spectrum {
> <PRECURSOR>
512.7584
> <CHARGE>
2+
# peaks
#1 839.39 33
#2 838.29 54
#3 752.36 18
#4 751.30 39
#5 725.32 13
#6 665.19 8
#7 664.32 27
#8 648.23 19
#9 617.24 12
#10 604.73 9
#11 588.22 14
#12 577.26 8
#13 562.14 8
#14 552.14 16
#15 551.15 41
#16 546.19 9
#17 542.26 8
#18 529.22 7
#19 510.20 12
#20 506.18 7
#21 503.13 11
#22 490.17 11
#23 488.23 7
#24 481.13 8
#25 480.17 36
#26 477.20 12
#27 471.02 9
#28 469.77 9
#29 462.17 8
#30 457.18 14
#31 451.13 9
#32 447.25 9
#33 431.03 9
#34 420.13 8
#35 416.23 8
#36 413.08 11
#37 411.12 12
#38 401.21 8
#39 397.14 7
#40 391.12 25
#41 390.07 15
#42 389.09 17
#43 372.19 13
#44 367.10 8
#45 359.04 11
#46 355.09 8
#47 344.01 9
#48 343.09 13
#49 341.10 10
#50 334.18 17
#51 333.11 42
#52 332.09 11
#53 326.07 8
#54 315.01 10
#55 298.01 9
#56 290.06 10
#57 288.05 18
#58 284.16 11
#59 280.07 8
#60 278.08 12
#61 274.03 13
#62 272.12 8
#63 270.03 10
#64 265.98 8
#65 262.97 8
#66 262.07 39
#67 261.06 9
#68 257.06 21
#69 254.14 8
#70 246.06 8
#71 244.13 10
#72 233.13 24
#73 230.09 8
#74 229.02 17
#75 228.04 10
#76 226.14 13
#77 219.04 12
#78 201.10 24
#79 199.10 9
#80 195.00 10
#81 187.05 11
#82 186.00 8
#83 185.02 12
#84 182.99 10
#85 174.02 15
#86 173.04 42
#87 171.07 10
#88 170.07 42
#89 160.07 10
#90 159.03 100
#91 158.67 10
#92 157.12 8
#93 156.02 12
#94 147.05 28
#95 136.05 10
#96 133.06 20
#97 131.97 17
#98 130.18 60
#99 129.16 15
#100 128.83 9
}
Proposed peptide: WSSLAFADK - 99%
PTMs: none
Molecular formula: C48H69N11O14
Bond coverage: 7 of 8
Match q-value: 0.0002
From protein: Nitroreductase (Tery_3562, Q10YM8)
Location: 19-27
Observed mass: 1023.502 Da
Identified fragments:
147.05  y1
246.06  a2
262.07  y2
274.03  b2
333.11  y3 or a3
343.09  b3-18
420.13  y8^2
462.17  y4-18
480.17  y4
481.13  y4 13C
551.15  y5
552.14  y5 13C
664.32  y6
665.19  y6 13C
751.30  y7
752.36  y7 13C
838.29  y8
839.39  y8 13C

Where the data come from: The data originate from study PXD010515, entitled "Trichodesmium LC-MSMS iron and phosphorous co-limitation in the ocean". The sample originates from Trichodesmium erythraeum IMS101. Experimental condition: strain: IMS101. Protease used: trypsin. Source instrument: Orbitrap Fusion. Fragment masses are of low resolution, good to about 0.5 m/z.